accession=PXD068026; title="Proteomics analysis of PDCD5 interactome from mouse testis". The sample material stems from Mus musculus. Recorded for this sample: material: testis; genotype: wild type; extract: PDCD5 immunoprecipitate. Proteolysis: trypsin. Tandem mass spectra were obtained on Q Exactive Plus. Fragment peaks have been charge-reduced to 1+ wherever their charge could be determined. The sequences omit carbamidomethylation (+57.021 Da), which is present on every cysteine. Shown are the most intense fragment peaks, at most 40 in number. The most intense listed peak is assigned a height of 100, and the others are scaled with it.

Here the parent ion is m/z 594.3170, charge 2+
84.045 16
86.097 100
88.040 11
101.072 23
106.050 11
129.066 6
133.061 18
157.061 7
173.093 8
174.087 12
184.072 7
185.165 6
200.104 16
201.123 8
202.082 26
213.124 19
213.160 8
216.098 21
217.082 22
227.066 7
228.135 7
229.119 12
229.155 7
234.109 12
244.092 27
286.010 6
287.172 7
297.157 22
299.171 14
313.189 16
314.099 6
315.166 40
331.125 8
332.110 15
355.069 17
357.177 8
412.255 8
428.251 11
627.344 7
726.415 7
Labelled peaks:
y1 +S: 106.050
y2 +Q: 234.109
b2 +NS: 202.082
b3 +I: 315.166
b4 +L: 428.251
b6 +AQ: 627.344
b7 +V: 726.415
y1-H2O: 88.040
y2-H2O: 216.098
y2-NH3: 217.082
y3-H2O: 331.125
y3-NH3: 332.110
b2-H2O: 184.072
b3-H2O: 297.157
a2: 174.087
a3: 287.172
internal VL-CO: 185.165
internal AQ: 200.104
internal SI: 201.123
internal VL: 213.160
internal QV: 228.135
internal LD: 229.119
internal DQ: 244.092
internal AQV: 299.171
internal LAQ: 313.189
internal LDQ: 357.177
internal LAQV: 412.255
imm. Q-NH3: 84.045
imm. L/I: 86.097
imm. Q: 101.072
Best candidate: NSILAQVLDQS 99%
Mods: none; Chemical formula: C50H86N14O19; Precursor mass error: +0.1 ppm; Share of listed intensity explained: 83%; Backbone bonds with an ion: 7 of 10; Protein's organism: Mus musculus; Observed mass: 1186.619 Da; Termini: one end was not made by the enzyme